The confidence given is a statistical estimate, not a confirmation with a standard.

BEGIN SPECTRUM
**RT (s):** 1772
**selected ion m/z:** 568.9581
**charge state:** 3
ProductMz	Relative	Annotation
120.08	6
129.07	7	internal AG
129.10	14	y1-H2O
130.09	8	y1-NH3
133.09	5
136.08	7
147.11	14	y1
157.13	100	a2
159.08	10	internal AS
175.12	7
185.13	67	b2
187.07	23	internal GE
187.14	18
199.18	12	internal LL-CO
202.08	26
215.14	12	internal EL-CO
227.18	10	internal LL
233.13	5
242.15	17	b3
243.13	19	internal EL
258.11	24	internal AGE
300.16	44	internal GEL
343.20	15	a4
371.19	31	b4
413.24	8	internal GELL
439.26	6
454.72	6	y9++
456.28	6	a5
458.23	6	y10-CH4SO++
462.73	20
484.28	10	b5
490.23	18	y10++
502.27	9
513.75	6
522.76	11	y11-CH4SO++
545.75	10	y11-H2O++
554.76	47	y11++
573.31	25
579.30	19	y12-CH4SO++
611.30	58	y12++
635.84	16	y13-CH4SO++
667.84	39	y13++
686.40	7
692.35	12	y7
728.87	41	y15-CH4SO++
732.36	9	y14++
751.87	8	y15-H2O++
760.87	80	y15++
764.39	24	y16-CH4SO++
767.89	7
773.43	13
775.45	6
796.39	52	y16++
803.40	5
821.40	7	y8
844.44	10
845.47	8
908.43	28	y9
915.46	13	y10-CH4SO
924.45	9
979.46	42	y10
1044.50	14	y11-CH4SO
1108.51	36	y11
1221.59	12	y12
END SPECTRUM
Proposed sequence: LAGELLEASEGRGGAM(ox)K (99%)
Mods: oxidation on M16; Formula: C70H121N21O26S; Theoretical neutral mass: 1703.8512 Da; Bonds covered: 11 of 16; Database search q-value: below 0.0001; Protein: Small ribosomal subunit protein uS7 (rpsG, Q0K610); Protein positions: 120-136; Order not fixed by the main ion series: G11-M16

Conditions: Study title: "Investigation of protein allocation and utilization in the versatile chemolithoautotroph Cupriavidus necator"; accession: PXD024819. Organism: Cupriavidus necator H16. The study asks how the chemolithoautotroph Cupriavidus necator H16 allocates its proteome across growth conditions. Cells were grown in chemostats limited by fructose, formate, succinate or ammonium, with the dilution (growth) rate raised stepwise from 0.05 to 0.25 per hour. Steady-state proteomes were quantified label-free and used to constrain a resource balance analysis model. Sample details: strain: H16 (DSM 428); genome: GCA_000009285.2; material: whole cells; setting: chemostat steady state; medium: minimal medium, ammonium limitation (fructose carbon source); dilution rate: 0.25 per hour. Enzyme used for proteolysis: trypsin. How were the spectra acquired? On Q Exactive HF, using HCD.